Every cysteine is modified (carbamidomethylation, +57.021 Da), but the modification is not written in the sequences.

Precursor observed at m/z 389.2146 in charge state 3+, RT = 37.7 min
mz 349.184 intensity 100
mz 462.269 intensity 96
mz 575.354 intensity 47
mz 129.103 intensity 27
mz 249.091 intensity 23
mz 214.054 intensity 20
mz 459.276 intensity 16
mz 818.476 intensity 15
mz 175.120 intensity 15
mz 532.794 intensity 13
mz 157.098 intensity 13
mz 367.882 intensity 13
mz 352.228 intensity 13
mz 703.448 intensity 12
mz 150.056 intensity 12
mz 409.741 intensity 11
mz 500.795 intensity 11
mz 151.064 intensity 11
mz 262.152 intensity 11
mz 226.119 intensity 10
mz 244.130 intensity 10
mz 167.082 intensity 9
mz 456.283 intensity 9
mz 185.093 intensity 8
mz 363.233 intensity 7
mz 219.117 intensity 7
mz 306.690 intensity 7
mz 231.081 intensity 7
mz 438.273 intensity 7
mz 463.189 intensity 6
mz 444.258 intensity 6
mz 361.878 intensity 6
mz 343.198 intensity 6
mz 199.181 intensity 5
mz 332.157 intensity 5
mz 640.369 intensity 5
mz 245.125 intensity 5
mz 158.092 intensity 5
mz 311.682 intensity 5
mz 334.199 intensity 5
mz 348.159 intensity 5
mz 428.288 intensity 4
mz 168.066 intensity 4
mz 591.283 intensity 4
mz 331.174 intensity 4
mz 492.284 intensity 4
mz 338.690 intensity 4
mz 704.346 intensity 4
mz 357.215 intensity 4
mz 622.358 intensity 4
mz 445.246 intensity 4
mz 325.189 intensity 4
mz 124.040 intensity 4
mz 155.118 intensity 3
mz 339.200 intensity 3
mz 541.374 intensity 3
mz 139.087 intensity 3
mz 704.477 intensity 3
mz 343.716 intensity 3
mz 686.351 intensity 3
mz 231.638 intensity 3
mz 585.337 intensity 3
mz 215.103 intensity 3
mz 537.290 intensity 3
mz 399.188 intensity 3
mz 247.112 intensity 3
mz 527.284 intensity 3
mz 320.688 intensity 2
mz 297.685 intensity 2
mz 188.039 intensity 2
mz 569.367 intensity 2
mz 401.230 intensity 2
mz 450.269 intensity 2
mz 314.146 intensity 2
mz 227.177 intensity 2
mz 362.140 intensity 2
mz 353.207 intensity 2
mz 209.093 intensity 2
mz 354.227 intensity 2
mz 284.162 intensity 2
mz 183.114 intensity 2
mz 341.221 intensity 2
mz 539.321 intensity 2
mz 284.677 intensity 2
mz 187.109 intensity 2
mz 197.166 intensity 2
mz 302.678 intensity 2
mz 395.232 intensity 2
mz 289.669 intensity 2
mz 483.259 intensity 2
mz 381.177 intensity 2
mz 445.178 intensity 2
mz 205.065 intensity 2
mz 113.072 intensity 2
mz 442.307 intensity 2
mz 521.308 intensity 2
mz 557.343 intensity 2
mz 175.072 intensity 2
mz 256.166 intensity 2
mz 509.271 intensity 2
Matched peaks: y1 (175.120) | y2 (262.152) | y3 (349.184) | y4 (462.269) | y4(2+) (231.638) | y5 (575.354) | y6 (703.448) | y6(2+) (352.228) | y7 (818.476) | y7(2+) (409.741) | y8(2+) (459.276) | y9(2+) (532.794) | b2 (249.091) | b3 (348.159) | b4 (463.189) | b5 (591.283) | y1-17 (158.092) | y2-17 (245.125) | y3-18 (331.174) | y3-17 (332.157) | y4-18 (444.258) | y4-17 (445.246) | y5-18 (557.343) | y6-17(2+) (343.716) | y7-17(2+) (401.230) | y8-18(2+) (450.269) | y9-64(2+) (500.795) | b2-64 (185.093) | b2-18 (231.081) | b3-64 (284.162) | b4-64 (399.188) | b4-18 (445.178) | b5-64 (527.284) | b6-64 (640.369) | b6-18 (686.351) | precursor-64(3+) (367.882) | internal-SS (175.072) | internal-VD-28 (187.109) | internal-LL-28 (199.181) | internal-VD (215.103) | internal-M(ox)V-28 (219.117) | internal-LL (227.177) | internal-DK (244.130) | internal-M(ox)V (247.112) | internal-VDK (343.198) | internal-DKL (357.215) | internal-M(ox)VD (362.140) | internal-KLLS (442.307) | internal-VDKL (456.283)
Candidates, best first:
  TM(ox)VDKLLSSR (0.99)
PTMs: oxidation on M2; Mass error: +4.0 ppm; Share of listed intensity explained: 69%; From protein: Serine/threonine-protein kinase PLK1 (PLK1, P53350); Order taken from the database: none

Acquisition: Organism of origin: Homo sapiens. Proteins were proteolysed with trypsin. Fragmentation was done with HCD.